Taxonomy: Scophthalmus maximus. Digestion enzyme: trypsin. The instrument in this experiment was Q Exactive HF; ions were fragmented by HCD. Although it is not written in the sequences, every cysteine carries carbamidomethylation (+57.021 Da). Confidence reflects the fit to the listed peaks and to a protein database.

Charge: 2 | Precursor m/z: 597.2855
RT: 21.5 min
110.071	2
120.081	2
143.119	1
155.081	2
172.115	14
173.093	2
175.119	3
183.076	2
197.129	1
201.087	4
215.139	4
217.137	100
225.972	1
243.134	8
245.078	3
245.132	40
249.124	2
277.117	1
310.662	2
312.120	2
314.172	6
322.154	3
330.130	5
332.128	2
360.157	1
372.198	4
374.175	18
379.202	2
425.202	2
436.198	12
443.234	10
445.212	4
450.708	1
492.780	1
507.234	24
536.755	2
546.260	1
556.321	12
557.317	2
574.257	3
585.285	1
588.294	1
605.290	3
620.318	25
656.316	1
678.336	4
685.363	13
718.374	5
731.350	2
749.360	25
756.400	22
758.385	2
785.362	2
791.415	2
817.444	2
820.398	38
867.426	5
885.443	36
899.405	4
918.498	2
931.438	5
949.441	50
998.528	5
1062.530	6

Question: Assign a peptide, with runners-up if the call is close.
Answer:
* MLEAELANM(+15.99)R (prob. 99%)

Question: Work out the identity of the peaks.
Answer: 217.137 (a2), 949.441 (y8), 245.132 (b2), 820.398 (y7), 885.443 (y8-CH4SO), 620.318 (y5), 749.360 (y6), 507.234 (y4), 756.400 (y7-CH4SO), 374.175 (b3), 685.363 (y6-CH4SO), 436.198 (y3), 556.321 (y5-CH4SO), 443.234 (y4-CH4SO), 243.134 (internal LE), 1062.530 (y9), 314.172 (internal LEA), 931.438 (y8-H2O), 330.130 (internal EAE), 998.528 (y9-CH4SO), 215.139 (internal LE-CO), 372.198 (y3-CH4SO), 201.087 (internal EA), 445.212 (b4), 574.257 (b5), 175.119 (y1), 322.154 (y2), 312.120 (internal EAE-H2O), 183.076 (internal EA-H2O), 310.662 (y5++), 731.350 (y6-H2O), 173.093 (internal EA-CO), 546.260 (a5)

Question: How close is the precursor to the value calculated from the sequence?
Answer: The theoretical m/z is 597.2863, which gives an error of -1.3 ppm.

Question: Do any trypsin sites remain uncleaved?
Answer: Missed sites: 0.

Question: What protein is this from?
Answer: Putative keratin type I cytoskeletal 14-like (SMAX5B_001895, A0A2U9BRX5), residues 699 to 708; the same sequence is also encoded elsewhere (other genes: 1).